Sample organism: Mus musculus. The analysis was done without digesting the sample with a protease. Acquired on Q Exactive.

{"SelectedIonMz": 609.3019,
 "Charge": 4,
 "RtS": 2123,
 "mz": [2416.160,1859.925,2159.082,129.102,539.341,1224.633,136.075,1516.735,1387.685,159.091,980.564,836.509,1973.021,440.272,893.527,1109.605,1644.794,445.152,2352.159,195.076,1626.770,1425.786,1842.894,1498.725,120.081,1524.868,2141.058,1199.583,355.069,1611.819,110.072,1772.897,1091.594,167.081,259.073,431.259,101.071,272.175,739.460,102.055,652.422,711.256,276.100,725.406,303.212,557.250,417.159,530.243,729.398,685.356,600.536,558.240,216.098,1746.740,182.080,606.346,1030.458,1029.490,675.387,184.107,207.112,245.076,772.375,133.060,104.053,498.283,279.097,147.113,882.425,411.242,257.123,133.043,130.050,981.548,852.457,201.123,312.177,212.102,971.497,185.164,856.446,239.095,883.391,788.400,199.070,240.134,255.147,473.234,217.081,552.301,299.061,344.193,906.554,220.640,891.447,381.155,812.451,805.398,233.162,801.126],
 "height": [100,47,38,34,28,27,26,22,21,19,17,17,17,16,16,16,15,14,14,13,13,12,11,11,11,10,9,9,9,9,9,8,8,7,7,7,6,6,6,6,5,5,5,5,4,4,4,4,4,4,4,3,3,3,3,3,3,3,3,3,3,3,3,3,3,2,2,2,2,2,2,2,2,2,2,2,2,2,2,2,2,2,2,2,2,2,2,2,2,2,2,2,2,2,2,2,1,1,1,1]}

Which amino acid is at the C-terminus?
Lysine, written K.

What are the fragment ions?
147.113,y1
303.212,y2
440.272,y3
220.640,y3++
539.341,y4
652.422,y5
739.460,y6
836.509,y7
893.527,y8
980.564,y9
1109.605,y10
1224.633,y11
1387.685,y12
1516.735,y13
1644.794,y14
1772.897,y15
1859.925,y16
1973.021,y17
2159.082,y18
276.100,b2
129.102,y1-H2O
1091.594,y10-H2O
1498.725,y13-H2O
1626.770,y14-H2O
1842.894,y16-NH3
2141.058,y18-H2O
212.102,b2-CH4SO
259.073,b2-NH3
445.152,b3-NH3
557.250,b4-H2O
558.240,b4-NH3
772.375,b6-H2O
1029.490,b8-H2O
1030.458,b8-NH3
101.071,a1
199.070,int(ES-H2O)
201.123,int(IS)
217.081,int(ES)
245.076,int(DE)
279.097,int(YD)
344.193,int(SKQ)
473.234,int(SKQE)
102.055,immonium E
104.053,immonium M
110.072,immonium H
136.075,immonium Y
159.091,immonium W

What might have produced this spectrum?
QM[Oxidation]WISKQEYDESGPSIVHRK
Probability: 99%
Not ruled out: none

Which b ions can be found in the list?
b2.

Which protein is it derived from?
Actin, cytoplasmic 2 (Actg1, P63260), residues 354 to 373 (shared; other genes: 1).

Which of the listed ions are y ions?
y1, y2, y3, y4, y5, y6, y7, y8, y9, y10, y11, y12, y13, y14, y15, y16, y17 and y18.

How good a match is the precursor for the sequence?
The m/z should be 609.3009 in theory, so the error is +1.6 ppm.